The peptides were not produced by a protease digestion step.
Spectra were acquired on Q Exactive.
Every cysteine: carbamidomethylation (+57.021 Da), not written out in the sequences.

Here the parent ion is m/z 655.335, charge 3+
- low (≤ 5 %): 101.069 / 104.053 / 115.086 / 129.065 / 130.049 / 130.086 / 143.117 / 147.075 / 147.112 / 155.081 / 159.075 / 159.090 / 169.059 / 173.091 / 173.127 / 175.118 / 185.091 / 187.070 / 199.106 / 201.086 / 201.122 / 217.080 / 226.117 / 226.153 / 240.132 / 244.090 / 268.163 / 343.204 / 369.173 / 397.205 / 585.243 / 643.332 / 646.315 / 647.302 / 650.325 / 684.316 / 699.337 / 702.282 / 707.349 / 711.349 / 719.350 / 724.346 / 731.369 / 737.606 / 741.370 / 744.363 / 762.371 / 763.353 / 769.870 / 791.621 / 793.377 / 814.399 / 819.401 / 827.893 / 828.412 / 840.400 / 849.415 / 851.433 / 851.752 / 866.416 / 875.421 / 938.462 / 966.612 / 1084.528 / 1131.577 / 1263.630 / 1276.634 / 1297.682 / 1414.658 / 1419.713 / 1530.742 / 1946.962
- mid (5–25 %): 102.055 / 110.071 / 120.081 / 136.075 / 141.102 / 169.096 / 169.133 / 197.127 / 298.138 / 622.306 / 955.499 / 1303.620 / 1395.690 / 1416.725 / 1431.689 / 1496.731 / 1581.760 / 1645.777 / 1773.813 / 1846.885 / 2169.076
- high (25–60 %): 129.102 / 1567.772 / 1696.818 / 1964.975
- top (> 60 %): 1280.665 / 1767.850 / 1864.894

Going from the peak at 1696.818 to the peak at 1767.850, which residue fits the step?
Delta = 71.032; match: alanine (A) (residue mass 71.037).

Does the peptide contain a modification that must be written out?
No, none.

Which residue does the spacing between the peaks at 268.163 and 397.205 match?
With a residue mass of 129.043, glutamate (E) matches the gap of 129.042.

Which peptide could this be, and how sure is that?
VPAEATDPVEQRAQEAPR, probability 0.99

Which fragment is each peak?
m/z 175.118: y1
m/z 343.204: y3
m/z 955.499: y8
m/z 1280.665: y11
m/z 1395.690: y12
m/z 1496.731: y13
m/z 1567.772: y14
m/z 1696.818: y15
m/z 1767.850: y16
m/z 1864.894: y17
m/z 622.306: y17 3+
m/z 197.127: b2
m/z 268.163: b3
m/z 397.205: b4
m/z 684.316: b7
m/z 938.462: y8-NH3
m/z 1263.630: y11-NH3
m/z 840.400: y15-NH3 2+
m/z 875.421: y16-H2O 2+
m/z 1846.885: y17-H2O
m/z 763.353: b8-H2O
m/z 169.133: a2
m/z 141.102: int PA-CO
m/z 155.081: int AT-H2O
m/z 169.096: int PA
m/z 173.091: int AT
m/z 201.086: int AE
m/z 217.080: int TD
m/z 298.138: int PAE
m/z 369.173: int PAEA
m/z 101.069: immonium Q
m/z 102.055: immonium E